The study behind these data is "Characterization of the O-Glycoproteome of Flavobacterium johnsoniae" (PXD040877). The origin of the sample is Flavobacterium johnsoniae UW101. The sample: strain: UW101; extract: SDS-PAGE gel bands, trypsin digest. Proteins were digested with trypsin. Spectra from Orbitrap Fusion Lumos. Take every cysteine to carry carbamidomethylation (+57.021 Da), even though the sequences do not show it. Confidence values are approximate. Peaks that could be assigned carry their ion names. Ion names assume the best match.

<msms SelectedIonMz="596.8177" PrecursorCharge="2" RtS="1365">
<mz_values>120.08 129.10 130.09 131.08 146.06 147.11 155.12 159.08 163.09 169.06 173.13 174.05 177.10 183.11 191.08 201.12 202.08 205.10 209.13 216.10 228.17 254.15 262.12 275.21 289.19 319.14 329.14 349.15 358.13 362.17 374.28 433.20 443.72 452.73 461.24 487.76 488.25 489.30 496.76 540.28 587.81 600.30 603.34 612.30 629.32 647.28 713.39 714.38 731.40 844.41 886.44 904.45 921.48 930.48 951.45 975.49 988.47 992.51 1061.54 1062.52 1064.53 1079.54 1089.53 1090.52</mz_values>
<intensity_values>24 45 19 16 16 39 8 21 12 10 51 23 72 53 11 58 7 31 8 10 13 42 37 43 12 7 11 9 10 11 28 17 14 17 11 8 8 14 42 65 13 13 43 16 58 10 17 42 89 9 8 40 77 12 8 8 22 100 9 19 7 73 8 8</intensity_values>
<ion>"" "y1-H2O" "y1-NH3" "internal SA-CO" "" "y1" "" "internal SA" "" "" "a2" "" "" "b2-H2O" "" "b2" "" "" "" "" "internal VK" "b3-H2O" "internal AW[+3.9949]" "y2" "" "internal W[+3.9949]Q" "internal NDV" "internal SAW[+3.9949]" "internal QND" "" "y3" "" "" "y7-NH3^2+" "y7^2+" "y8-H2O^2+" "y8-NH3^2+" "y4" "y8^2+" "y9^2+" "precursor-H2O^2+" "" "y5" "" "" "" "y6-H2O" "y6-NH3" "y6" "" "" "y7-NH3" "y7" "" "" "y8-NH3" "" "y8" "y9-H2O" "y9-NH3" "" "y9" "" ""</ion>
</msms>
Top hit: LSAW[+3.9949]QNDVKK [90%]
Modified residues: oxidation to kynurenine on W4; Molecular formula: C52H85N15O17; Error: -3.3 ppm; Matched intensity: 72%; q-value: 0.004; Observed mass: 1191.621 Da